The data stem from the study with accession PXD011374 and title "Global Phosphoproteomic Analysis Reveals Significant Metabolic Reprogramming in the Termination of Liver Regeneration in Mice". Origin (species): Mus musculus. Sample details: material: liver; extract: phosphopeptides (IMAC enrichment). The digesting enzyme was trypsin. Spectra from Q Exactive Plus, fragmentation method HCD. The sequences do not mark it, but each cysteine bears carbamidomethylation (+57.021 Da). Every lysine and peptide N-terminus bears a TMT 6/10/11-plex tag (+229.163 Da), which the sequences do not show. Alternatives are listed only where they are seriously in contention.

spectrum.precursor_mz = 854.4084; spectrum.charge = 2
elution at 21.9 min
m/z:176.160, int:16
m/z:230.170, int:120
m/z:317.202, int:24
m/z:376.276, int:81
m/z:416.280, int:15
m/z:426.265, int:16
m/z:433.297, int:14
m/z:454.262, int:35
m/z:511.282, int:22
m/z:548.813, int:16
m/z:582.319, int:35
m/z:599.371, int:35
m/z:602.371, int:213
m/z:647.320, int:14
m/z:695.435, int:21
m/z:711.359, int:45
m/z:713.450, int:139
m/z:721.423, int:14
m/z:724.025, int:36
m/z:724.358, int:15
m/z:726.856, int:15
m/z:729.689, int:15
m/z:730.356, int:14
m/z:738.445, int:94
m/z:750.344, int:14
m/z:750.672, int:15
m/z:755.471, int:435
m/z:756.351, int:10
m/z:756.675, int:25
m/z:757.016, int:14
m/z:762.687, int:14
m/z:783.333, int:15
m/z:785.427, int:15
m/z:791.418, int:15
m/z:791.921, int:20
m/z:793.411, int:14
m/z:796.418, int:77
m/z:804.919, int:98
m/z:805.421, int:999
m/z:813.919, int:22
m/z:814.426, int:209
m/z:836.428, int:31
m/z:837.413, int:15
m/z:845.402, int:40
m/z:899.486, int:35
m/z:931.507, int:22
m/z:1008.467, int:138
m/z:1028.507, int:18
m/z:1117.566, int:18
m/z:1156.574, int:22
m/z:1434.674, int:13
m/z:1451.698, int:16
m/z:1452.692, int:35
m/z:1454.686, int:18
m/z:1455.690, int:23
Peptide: SHGAEGGGGS[+79.9663]PEK, probability 99%
Modifications: phosphorylation on S10
Elemental formula: C62[13C]8H113N18[15N]2O27P
Theoretical neutral mass: 1706.8031 Da
Share of listed intensity explained: 52%
Bonds covered: 7 of 12
Species: Mus musculus
Measured neutral mass: 1706.802 Da
Peak identities: parent-H3PO4²⁺ at 805.421 | y3 at 602.371 | b10-H3PO4 at 1008.467 | tag ion at 230.170 | y1 at 376.276 | b5 at 711.359 | parent-H2O²⁺ at 845.402 | b2 at 454.262 | y8-H3PO4 at 899.486 | b4 at 582.319 | b1 at 317.202 | y11-H3PO4 at 1156.574 | b3 at 511.282 | a2 at 426.265 | y12-H3PO4²⁺ at 647.320